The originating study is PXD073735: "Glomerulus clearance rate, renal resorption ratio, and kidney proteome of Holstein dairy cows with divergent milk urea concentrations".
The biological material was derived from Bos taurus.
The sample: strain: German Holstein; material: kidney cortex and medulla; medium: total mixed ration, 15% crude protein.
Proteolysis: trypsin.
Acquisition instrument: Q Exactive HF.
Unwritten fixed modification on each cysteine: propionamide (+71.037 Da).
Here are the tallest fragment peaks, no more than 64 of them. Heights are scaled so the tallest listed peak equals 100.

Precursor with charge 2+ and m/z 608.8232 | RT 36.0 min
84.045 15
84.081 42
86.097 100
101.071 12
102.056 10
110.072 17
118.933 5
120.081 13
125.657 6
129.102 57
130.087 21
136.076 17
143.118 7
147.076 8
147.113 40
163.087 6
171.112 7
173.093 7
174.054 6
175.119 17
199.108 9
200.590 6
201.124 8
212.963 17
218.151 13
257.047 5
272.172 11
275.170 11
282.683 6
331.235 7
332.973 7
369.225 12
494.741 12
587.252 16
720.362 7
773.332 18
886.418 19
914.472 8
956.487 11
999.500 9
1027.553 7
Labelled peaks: imm K-NH3 (84.081) | imm L/I (86.097) | y1-H2O (129.102) | y1-NH3 (130.087) | y1 (147.113) | y2-NH3 (201.124) | y2 (218.151) | y3 (331.235) | b5 (587.252) | b6 (773.332) | b7 (886.418) | b8 (999.500)
Peptide candidates: {"RNNSDWLLAK": 0.99}
PTMs: none
Formula: C53H85N17O16
Bond coverage: 5 of 9
Species: Bos taurus
Precursor neutral mass: 1215.632 Da
Order not shown by the fragments: R1-D5